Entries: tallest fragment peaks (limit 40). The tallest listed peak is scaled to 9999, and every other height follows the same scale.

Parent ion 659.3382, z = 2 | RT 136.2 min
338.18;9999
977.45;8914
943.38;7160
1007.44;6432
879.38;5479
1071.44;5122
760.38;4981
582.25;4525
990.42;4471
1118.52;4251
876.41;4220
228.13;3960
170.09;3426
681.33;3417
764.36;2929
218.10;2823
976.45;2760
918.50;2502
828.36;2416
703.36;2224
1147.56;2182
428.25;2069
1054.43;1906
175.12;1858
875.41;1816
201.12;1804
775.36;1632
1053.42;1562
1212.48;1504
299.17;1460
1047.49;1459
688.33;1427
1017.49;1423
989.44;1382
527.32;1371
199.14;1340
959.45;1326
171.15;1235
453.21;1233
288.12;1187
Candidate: VAGLTGTDEEVAR
Conf.: 90%
Molecular formula: C54H92N16O22
Calculated mass: 1316.6572 Da
Precursor mass error: +3.5 ppm
Explained intensity: 18%
Protein: Glutamine--fructose-6-phosphate aminotransferase [isomerizing] (glmS, A0A0V8RY21)
Cleavage: one end was not made by the enzyme
Order not fixed by the main ion series: V1-A2, G6-A12
Labelled peaks:
338.18;9999 n/a
977.45;8914 y9
943.38;7160 n/a
1007.44;6432 n/a
879.38;5479 n/a
1071.44;5122 n/a
760.38;4981 n/a
582.25;4525 n/a
990.42;4471 n/a
1118.52;4251 n/a
876.41;4220 y8
228.13;3960 b3
170.09;3426 n/a
681.33;3417 n/a
764.36;2929 n/a
218.10;2823 n/a
976.45;2760 n/a
918.50;2502 n/a
828.36;2416 n/a
703.36;2224 n/a
1147.56;2182 y11
428.25;2069 n/a
1054.43;1906 n/a
175.12;1858 y1
875.41;1816 n/a
201.12;1804 n/a
775.36;1632 n/a
1053.42;1562 n/a
1212.48;1504 n/a
299.17;1460 n/a
1047.49;1459 n/a
688.33;1427 n/a
1017.49;1423 n/a
989.44;1382 n/a
527.32;1371 n/a
199.14;1340 n/a
959.45;1326 y9-H2O
171.15;1235 n/a
453.21;1233 n/a
288.12;1187 n/a

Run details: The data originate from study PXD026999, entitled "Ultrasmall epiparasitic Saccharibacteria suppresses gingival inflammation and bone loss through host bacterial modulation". Derived from Schaalia odontolytica. Experimental condition: material: cell wall; medium: brain heart infusion (BHI) broth; time: 24 h growth; extract: mutanolysin-released cell wall proteins. The protease used was trypsin. Instrument for these spectra: Orbitrap Fusion.